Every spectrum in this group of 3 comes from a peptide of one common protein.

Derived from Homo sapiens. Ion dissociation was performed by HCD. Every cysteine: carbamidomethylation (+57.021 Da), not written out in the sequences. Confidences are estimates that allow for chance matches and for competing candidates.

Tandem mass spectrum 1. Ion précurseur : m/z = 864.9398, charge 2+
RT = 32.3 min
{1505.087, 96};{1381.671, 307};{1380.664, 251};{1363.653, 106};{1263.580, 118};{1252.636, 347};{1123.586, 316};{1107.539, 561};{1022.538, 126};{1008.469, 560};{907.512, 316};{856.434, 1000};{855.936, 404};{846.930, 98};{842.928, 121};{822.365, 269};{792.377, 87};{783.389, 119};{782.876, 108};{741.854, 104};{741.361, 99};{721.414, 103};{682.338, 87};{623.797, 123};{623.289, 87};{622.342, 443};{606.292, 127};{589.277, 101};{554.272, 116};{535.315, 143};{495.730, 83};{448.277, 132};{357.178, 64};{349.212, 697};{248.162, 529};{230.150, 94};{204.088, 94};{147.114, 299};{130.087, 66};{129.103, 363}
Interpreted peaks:
precursor-NH3++ 856.434
y3 349.212
b10 1107.539
b9 1008.469
y2 248.162
y6 622.342
precursor-H2O++ 855.936
y1-H2O 129.103
y12 1252.636
y9 907.512
y11 1123.586
b13 13C 1381.671
y1 147.114
b7 822.365
b13 1380.664
y5 535.315
y4 448.277
b5 606.292
y10 1022.538
b12-H2O 1263.580
b10++ 554.272
b15-H2O++ 782.876
b13-NH3 1363.653
y7 721.414
b11-NH3++ 589.277
b14++ 741.361
y2-H2O 230.150
y15-NH3++ 792.377
y13-NH3++ 682.338
b9-H2O++ 495.730
y1-NH3 130.087
Assignment: KGYQETDSVVSSVTTK - 0.99

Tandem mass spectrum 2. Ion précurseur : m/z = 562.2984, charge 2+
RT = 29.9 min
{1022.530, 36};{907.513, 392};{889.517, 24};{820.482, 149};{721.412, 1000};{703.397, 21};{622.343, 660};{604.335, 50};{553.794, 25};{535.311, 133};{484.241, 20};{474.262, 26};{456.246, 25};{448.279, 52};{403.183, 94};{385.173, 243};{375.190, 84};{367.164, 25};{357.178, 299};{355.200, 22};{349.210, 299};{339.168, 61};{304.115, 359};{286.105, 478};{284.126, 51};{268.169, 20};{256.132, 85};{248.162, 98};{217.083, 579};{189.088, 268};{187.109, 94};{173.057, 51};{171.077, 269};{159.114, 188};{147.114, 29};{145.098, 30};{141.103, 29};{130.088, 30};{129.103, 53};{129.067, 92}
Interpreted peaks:
y7 721.412
y6 622.343
b2 217.083
b3-H2O 286.105
y9 907.513
b3 304.115
y3 349.210
a2 189.088
b4-H2O 385.173
SV-CO internal 159.114
y8 820.482
y5 535.311
y2 248.162
SV internal 187.109
b4 403.183
a4 375.190
y1-H2O 129.103
y4 448.279
y6-H2O 604.335
y1-NH3 130.088
y1 147.114
y7-H2O 703.397
b5-H2O 484.241
Assignment: TDSVVSSVTTK - 0.99

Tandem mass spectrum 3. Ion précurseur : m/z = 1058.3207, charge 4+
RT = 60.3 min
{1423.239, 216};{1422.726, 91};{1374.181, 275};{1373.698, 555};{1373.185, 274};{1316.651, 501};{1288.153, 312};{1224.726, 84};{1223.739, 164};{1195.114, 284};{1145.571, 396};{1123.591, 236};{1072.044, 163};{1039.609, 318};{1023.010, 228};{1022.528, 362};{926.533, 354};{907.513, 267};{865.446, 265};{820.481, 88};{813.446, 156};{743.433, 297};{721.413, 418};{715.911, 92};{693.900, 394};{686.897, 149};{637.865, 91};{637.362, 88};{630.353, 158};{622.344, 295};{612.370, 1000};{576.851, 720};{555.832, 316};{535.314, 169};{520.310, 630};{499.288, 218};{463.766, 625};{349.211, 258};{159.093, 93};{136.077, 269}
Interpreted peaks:
b11++ 612.370
b10++ 576.851
b9++ 520.310
b8++ 463.766
y24++ 13C 1373.698
y23++ 1316.651
y7 721.413
y20++ 1145.571
b12++ 693.900
y10 1022.528
b8 926.533
b9 1039.609
y22++ 1288.153
b13++ 743.433
y6 622.344
y21++ 1195.114
y24++ 1373.185
immonium Y 136.077
y9 907.513
y3 349.211
y11 1123.591
y25++ 13C 1423.239
y5 535.314
b11 1223.739
y19++ 1072.044
b7 813.446
immonium W 159.093
y25++ 1422.726
y8 820.481
Assignment: MNRAVQLLILAYVIGWVFVWEKGYQETDSVVSSVTTK - 0.99

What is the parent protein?
P2X purinoceptor 4 (P2RX4, Q99571).

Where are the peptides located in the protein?
MNRAVQLLILAYVIGWVFVWEKGYQETDSVVSSVTTK (31-67), KGYQETDSVVSSVTTK (52-67), TDSVVSSVTTK (57-67).

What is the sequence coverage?
Out of 388 residues, 37; that is 10%.